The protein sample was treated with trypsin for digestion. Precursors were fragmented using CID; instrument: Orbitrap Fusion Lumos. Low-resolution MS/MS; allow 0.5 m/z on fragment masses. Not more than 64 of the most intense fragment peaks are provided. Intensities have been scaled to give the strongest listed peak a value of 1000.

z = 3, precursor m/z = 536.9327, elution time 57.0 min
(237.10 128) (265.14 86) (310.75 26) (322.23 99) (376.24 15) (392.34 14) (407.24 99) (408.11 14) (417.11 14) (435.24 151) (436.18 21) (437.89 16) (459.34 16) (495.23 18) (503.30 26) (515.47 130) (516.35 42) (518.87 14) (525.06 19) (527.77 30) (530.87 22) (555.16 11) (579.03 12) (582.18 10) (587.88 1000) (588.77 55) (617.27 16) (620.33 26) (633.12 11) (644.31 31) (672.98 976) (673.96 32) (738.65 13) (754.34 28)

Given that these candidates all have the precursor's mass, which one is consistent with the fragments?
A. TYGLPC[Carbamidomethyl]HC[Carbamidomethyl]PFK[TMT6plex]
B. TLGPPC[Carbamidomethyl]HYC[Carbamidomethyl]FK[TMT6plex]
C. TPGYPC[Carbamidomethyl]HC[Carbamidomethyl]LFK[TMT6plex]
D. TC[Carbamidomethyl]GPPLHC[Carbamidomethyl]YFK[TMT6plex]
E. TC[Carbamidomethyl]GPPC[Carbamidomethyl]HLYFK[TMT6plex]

Selected: A, TYGLPC[Carbamidomethyl]HC[Carbamidomethyl]PFK[TMT6plex]. Match counts for b and y ions: 13 for A, 4 for B, 5 for C, 4 for D and 5 for E.

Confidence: near certain
Labelled peaks:
mz,ion
587.88,y7(2+)
672.98,y9(2+)
435.24,b4
237.10,a2
322.23,b3
407.24,a4
265.14,b2
644.31,y8(2+)
754.34,y10(2+)
503.30,y10(3+)
310.75,y3(2+)
620.33,y3
436.18,b4 13C